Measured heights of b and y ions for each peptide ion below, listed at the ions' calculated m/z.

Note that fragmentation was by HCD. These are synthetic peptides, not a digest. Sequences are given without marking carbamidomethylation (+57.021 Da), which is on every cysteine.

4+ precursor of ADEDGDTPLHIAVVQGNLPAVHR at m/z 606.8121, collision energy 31
156.593 4 y2++
175.119 19 y1
187.071 51 b2
290.172 21 y5++
312.178 5 y2
316.114 7 b3
331.186 2 y9+++
346.714 6 y6++
411.246 6 y3
431.141 1 b4
482.283 7 y4
488.162 1 b5
579.336 100 y5
608.020 6 y17+++
646.362 4 y18+++
665.369 2 y19+++
692.420 4 y6
781.378 2 b15++
806.463 8 y7
863.485 23 y8
923.453 2 b18++
1090.612 5 y10
1119.585 2 y21++
1334.622 1 b13
1433.691 1 b14

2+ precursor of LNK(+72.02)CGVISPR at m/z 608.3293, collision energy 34
175.119 25 y1
228.134 16 b2
272.172 30 y2
359.204 59 y3
428.250 45 b3
472.288 41 y4
571.356 13 y5
628.378 100 y6
645.302 2 b5

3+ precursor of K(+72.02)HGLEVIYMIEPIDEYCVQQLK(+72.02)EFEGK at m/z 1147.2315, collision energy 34
147.113 28 y1
204.134 56 y2
333.177 23 y3
338.182 49 b2
395.204 13 b3
425.245 17 b7++
480.245 43 y4
506.777 24 b8++
508.288 13 b4
572.297 11 b9++
609.288 32 y5
637.330 40 b5
736.399 78 b6
809.404 56 y6
849.483 100 b7
922.488 26 y7
1012.546 86 b8
1050.547 21 y8
1143.587 73 b9
1178.605 28 y9
1256.671 42 b10
1277.674 26 y10
1385.713 44 b11

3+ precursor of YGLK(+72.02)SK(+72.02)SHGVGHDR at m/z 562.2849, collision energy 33
175.119 57 y1
221.092 32 b2
290.146 7 y2
389.191 15 y7++
484.226 28 y4
532.765 20 y9++
534.292 8 b4
576.281 100 y10++
583.295 6 y5
640.316 43 y6
676.339 95 y11++
732.881 33 y12++
761.392 73 y13++
777.375 31 y7
864.407 38 y8
1064.523 13 y9
1151.555 26 y10

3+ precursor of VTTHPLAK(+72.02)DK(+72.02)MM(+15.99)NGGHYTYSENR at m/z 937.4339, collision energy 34
175.119 53 y1
201.123 5 b2
289.162 51 y2
418.204 13 y3
439.230 56 b4
505.237 46 y4
535.239 16 y8++
536.283 5 b5
592.260 7 y10++
618.335 7 b10++
649.367 13 b6
668.300 38 y5
720.404 16 b7
722.799 5 y12++
769.348 83 y6
888.377 11 y14++
932.411 100 y7
939.945 6 b16++
1035.547 17 b9
1069.470 24 y8
1081.468 11 y17++
1126.491 21 y9
1138.010 5 y18++
1183.513 40 y10
1186.536 35 y19++
1235.663 17 b10
1297.556 46 y11
1366.703 9 b11
1444.591 9 y12
1575.631 6 y13

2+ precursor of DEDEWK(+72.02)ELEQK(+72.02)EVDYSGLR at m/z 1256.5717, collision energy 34
175.119 60 y1
245.077 71 b2
288.203 9 y2
345.224 27 y3
360.104 53 b3
432.257 55 y4
489.146 61 b4
595.320 100 y5
675.226 22 b5
710.347 72 y6
809.415 48 y7
875.342 23 b6
938.458 58 y8
1138.574 56 y9
1266.632 49 y10
1395.675 55 y11
1508.759 43 y12
1637.802 31 y13
1837.918 19 y14

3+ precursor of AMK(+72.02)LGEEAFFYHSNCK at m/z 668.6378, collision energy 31
147.113 17 y1
203.085 21 b2
307.143 1 y2
403.201 100 b3
516.285 4 b4
551.742 1 y8++
573.307 1 b5
645.277 1 y5
702.349 2 b6
744.814 5 y12++
792.364 5 b13++
808.341 1 y6
831.392 1 b7
902.429 5 b8
1102.477 1 y8
1196.566 1 b10
1359.629 1 b11
1496.688 1 b12
1583.720 2 b13

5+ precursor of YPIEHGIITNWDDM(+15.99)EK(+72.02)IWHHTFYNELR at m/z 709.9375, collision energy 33
175.119 27 y1
261.123 16 b2
288.203 53 y2
417.246 9 y3
462.253 9 b8++
503.250 5 b4
512.777 4 b9++
531.289 14 y4
540.267 21 y8++
569.798 13 b10++
572.627 3 y12+++
608.797 38 y9++
662.838 2 b11++
664.653 5 y14+++
694.352 40 y5
697.330 7 b6
701.836 39 y10++
702.995 6 y15+++
720.351 6 b12++
741.337 4 y16+++
758.378 42 y11++
777.865 7 b13++
803.364 7 y17+++
841.420 42 y6
851.383 3 b14++
858.436 48 y12++
902.420 4 b21+++
922.958 47 y13++
942.468 76 y7
996.475 18 y14++
1024.546 9 b9
1053.989 28 y15++
1079.527 100 y8
1111.502 23 y16++
1138.589 16 b10
1204.542 9 y17++
1216.586 33 y9
1261.563 3 y18++
1402.665 26 y10
1515.749 6 y11

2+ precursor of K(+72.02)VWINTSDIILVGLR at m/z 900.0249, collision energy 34
175.119 12 y1
288.203 9 y2
300.192 50 b2
345.224 19 y3
444.293 10 y4
486.271 48 b3
557.377 14 y5
565.298 1 b9++
599.355 5 b4
670.461 10 y6
713.398 1 b5
783.545 25 y7
814.446 1 b6
898.572 10 y8
985.604 24 y9
1086.652 31 y10
1200.695 100 y11
1313.779 52 y12
1499.858 61 y13
1598.927 6 y14

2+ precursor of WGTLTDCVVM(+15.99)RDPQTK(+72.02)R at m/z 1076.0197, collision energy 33
175.119 12 y1
345.156 4 b3
375.235 3 y2
701.394 100 y5
816.421 3 y6
834.345 2 b7